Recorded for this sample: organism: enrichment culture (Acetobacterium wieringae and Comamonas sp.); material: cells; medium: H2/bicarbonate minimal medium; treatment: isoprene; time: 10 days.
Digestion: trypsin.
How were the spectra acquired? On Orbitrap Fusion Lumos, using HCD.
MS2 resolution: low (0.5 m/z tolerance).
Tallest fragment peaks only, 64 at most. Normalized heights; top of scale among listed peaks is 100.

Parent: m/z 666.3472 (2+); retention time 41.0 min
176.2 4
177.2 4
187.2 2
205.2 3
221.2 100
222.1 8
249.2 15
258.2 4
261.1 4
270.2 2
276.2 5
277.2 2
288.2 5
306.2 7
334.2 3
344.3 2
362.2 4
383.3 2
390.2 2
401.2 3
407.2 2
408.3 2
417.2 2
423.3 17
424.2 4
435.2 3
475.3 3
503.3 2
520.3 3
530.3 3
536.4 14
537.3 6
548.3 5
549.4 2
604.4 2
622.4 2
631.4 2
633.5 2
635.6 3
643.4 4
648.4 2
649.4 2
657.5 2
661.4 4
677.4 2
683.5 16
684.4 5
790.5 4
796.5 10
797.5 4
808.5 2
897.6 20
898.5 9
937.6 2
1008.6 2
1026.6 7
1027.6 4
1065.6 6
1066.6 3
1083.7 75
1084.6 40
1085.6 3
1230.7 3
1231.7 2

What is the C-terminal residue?
K = lysine.

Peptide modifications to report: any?
No, there is none to report.

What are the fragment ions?
  276.2 y2+
  423.3 y3+
  536.4 y4+
  683.5 y5+
  796.5 y6+
  897.6 y7+
  1026.6 y8+
  1083.7 y9+
  1230.7 y10+
  249.2 b2+
  306.2 b3+
  435.2 b4+
  649.4 b6+
  258.2 y2-H2O+
  1008.6 y8-H2O+
  1065.6 y9-H2O+
  288.2 b3-H2O+
  417.2 b4-H2O+
  221.2 a2+
  424.2 y3+ M+1
  537.3 y4+ M+1
  684.4 y5+ M+1
  797.5 y6+ M+1
  898.5 y7+ M+1
  1027.6 y8+ M+1
  1084.6 y9+ M+1
  1231.7 y10+ M+1

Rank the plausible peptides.
TFGETLFLFEK
Match probability: 99%

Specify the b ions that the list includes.
b2, b3, b4 and b6.

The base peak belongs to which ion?
Identity of m/z 221.2: a2+ - the first 2 residues (TF), charge 1+, minus CO.

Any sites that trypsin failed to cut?
No site was missed.